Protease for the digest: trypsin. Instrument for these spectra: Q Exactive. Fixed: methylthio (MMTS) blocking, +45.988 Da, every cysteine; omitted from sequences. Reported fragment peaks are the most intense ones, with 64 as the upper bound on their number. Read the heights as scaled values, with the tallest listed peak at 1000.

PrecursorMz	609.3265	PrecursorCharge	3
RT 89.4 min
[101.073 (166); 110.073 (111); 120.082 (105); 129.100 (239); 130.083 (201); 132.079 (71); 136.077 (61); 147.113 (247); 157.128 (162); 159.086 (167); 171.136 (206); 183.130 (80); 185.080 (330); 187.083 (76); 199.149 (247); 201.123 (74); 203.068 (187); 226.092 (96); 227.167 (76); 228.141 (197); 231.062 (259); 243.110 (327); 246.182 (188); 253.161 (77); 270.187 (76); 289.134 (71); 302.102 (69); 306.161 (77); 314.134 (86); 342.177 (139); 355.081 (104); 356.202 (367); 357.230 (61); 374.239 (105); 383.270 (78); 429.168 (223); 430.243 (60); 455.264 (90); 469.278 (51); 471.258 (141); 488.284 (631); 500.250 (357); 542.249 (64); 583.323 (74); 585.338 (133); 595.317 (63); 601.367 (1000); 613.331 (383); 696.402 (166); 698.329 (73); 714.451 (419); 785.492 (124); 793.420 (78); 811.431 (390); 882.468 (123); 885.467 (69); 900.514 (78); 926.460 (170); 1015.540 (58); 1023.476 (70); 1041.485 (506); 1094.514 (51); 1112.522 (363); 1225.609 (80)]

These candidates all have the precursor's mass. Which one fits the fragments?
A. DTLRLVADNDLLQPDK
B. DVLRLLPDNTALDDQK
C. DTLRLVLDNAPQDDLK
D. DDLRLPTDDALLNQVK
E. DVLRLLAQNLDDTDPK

Option D. Totals of matched b and y ions: 1 for A, 1 for B, 1 for C, 17 for D and 1 for E.

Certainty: near certain, 99%
Annotation:
- 147.113: y1
- 203.068: a2
- 231.062: b2
- 243.110: internal NQ
- 246.182: y2
- 314.134: internal PTD
- 342.177: internal NQV
- 374.239: y3
- 455.264: internal LNQV
- 469.278: internal LLNQ
- 471.258: y4-NH3
- 488.284: y4
- 500.250: b4
- 585.338: a5
- 595.317: b5-H2O
- 601.367: y5
- 613.331: b5
- 714.451: y6
- 785.492: y7
- 793.420: b7-H2O
- 811.431: b7
- 900.514: y8
- 926.460: b8
- 1015.540: y9
- 1023.476: b9-H2O
- 1041.485: b9
- 1094.514: b10-H2O
- 1112.522: b10
- 1225.609: b11